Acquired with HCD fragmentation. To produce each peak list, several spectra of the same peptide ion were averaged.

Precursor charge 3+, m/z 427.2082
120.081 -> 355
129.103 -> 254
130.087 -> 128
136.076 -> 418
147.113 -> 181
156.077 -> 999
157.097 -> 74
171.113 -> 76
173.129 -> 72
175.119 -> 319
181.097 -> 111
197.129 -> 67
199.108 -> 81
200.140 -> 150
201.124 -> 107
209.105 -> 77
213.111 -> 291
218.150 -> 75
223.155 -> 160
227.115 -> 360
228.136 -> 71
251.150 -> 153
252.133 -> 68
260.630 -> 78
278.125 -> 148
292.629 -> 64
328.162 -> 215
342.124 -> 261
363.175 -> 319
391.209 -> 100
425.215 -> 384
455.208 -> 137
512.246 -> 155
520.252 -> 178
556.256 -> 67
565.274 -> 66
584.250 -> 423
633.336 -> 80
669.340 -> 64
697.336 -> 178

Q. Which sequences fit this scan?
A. M(ox)GHIELASPTAH
Confidence: near certain

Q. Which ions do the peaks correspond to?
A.
y1: 156.08
b5: 584.25
y4: 425.22
y2: 227.12
y4^2+: 213.11
b3: 342.12
y3: 328.16
b5-CH4SO: 520.25
b6: 697.34
int HI-CO: 223.16
y5: 512.25
int HI: 251.15
b3-CH4SO: 278.13
b4: 455.21
int PT-H2O: 181.10
b4-CH4SO: 391.21
int PT: 199.11
b6-CH4SO: 633.34
y2-H2O: 209.11
int PT-CO: 171.11
a5: 556.26
y6-H2O: 565.27
a6: 669.34
b5^2+: 292.63

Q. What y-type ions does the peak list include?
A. y1, y2, y3, y4 and y5.